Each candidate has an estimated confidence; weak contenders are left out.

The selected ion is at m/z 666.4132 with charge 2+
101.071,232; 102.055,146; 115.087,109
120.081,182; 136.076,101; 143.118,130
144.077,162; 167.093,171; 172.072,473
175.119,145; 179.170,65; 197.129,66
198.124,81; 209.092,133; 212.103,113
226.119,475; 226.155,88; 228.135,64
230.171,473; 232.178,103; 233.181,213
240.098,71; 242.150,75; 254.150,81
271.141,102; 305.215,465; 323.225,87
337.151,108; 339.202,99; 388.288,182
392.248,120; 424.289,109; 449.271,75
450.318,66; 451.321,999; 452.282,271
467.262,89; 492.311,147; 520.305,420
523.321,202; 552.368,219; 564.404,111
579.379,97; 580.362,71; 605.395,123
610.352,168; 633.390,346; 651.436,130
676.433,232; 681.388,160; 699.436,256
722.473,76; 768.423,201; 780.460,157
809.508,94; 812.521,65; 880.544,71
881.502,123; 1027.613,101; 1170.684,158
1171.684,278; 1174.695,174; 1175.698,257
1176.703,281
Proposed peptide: (+304.21)-FASASIK(+304.21), probability 95%
Mods: a TMTpro tag on the N-terminus and a TMTpro tag on K7
Chemical formula: C49[13C]14H104N10[15N]4O16
Calculated mass: 1330.8106 Da
Precursor error: +0.9 ppm
Share of listed intensity explained: 29%
Backbone bonds with an ion: 6 of 6
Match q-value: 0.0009
Neutral mass: 1330.812 Da
Residues whose order the peaks leave open: none
What each peak is: 120.081: imm(F) | 305.215: whole tag | 424.289: a1 | 451.321: y1 | 452.282: b1 | 523.321: b2 | 564.404: y2 | 610.352: b3 | 651.436: y3 | 681.388: b4 | 722.473: y4 | 768.423: b5 | 809.508: y5 | 880.544: y6 | 881.502: b6

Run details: The analysed material came from Homo sapiens. The sample: strain: HEK293; material: cells; fraction: 18. Protein cleavage by trypsin. Mass spectrometer: Q Exactive. Fragmentation method: HCD.